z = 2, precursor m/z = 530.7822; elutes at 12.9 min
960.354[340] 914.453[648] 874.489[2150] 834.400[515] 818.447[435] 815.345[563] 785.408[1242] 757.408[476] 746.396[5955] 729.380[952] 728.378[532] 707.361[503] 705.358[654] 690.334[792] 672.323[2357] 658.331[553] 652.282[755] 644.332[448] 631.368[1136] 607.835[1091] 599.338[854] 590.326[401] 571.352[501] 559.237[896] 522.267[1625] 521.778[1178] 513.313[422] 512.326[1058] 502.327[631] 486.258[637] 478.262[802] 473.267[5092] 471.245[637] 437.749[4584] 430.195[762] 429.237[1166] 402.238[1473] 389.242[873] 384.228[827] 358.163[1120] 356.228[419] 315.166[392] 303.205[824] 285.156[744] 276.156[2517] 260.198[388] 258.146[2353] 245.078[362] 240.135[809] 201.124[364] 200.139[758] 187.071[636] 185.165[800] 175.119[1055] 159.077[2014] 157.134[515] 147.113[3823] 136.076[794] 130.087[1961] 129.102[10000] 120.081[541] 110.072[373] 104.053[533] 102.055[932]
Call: DAKDELIEK (prob. 0.99)
Molecular formula: C45H77N11O18 | Intensity explained: 73% | Protein match: Triphosphoribosyl-dephospho-CoA synthetase related protein (MMP0213, Q6M0Q6) | Protein's organism: Methanococcus maripaludis | Observed mass: 1059.550 Da
Explained peaks:
960.354[340](?) 914.453[648](b8) 874.489[2150](y7) 834.400[515](?) 818.447[435](?) 815.345[563](?) 785.408[1242](b7) 757.408[476](a7) 746.396[5955](y6) 729.380[952](?) 728.378[532](y6-H2O) 707.361[503](?) 705.358[654](?) 690.334[792](?) 672.323[2357](b6) 658.331[553](?) 652.282[755](?) 644.332[448](a6) 631.368[1136](y5) 607.835[1091](?) 599.338[854](?) 590.326[401](?) 571.352[501](?) 559.237[896](b5) 522.267[1625](parent-NH3^2+) 521.778[1178](parent-H2O^2+) 513.313[422](?) 512.326[1058](?) 502.327[631](y4) 486.258[637](KDEL internal) 478.262[802](?) 473.267[5092](y8^2+) 471.245[637](DELI internal) 437.749[4584](y7^2+) 430.195[762](b4) 429.237[1166](y7-NH3^2+) 402.238[1473](?) 389.242[873](y3) 384.228[827](?) 358.163[1120](DEL internal) 356.228[419](?) 315.166[392](b3) 303.205[824](?) 285.156[744](?) 276.156[2517](y2) 260.198[388](?) 258.146[2353](y2-H2O) 245.078[362](DE internal) 240.135[809](?) 201.124[364](?) 200.139[758](AK internal) 187.071[636](b2) 185.165[800](?) 175.119[1055](?) 159.077[2014](a2) 157.134[515](?) 147.113[3823](y1) 136.076[794](?) 130.087[1961](y1-NH3) 129.102[10000](y1-H2O) 120.081[541](?) 110.072[373](?) 104.053[533](?) 102.055[932](immonium E)

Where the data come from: The study covers Nitratidesulfovibrio vulgaris str. Hildenborough and Methanococcus maripaludis S2. Conditions of this sample: treatment: monoculture; material: whole cells; medium: CCMA medium, anaerobic, 37 °C; time: stationary phase. Peptides were produced with trypsin as the protease. Instrument: Orbitrap Exploris 480, HCD.